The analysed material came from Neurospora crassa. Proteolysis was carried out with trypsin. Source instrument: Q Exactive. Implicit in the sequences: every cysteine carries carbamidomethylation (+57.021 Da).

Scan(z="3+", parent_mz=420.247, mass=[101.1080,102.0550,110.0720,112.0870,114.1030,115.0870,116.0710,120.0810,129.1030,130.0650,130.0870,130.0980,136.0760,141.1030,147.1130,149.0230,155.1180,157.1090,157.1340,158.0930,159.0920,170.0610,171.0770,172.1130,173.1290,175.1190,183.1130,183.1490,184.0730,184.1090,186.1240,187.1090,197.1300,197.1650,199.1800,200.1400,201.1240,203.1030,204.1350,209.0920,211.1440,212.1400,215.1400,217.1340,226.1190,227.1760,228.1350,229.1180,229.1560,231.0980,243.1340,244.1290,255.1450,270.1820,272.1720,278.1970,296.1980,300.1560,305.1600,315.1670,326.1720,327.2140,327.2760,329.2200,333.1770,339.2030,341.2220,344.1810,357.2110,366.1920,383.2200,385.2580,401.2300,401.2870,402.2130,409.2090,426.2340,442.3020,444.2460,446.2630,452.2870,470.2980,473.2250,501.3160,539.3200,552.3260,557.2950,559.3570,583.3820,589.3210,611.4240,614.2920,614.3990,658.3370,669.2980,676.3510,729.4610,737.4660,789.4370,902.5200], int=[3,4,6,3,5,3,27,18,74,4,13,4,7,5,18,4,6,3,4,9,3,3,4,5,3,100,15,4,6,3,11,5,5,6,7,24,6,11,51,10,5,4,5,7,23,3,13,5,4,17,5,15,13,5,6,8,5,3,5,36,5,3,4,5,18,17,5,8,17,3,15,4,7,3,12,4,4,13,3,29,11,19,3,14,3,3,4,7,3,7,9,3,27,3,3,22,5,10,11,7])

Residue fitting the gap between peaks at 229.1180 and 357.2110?
The two peaks differ by 128.0930; this matches lysine (K), residue mass 128.0950.

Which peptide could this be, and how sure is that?
LDKLISE[Methyl]LEGK [probable]

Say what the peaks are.
147.1130 (y1+ +K), 204.1350 (y2+ +G), 333.1770 (y3+ +E), 446.2630 (y4+ +L), 589.3210 (y5+ +E[Methyl]), 676.3510 (y6+ +S), 789.4370 (y7+ +I), 902.5200 (y8+ +L), 229.1180 (b2+ +LD), 357.2110 (b3+ +K), 470.2980 (b4+ +L), 583.3820 (b5+ +I), 129.1030 (y1-H2O+), 130.0870 (y1-NH3+), 186.1240 (y2-H2O+), 187.1090 (y2-NH3+), 315.1670 (y3-H2O+), 658.3370 (y6-H2O+), 339.2030 (b3-H2O+), 452.2870 (b4-H2O+), 201.1240 (a2+), 329.2200 (a3+), 442.3020 (a4+), 300.1560 (int. LEG), 326.1720 (int. ISE[Methyl]-H2O), 344.1810 (int. ISE[Methyl]), 473.2250 (int. SE[Methyl]LE), 101.1080 (imm. K), 102.0550 (imm. E)

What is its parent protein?
60S acidic ribosomal protein P2 (NCU00979, Q7SGE3), residues 39 to 49.

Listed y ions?
y1, y2, y3, y4, y5, y6, y7 and y8.

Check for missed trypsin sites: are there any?
Uncut after K3; total 1.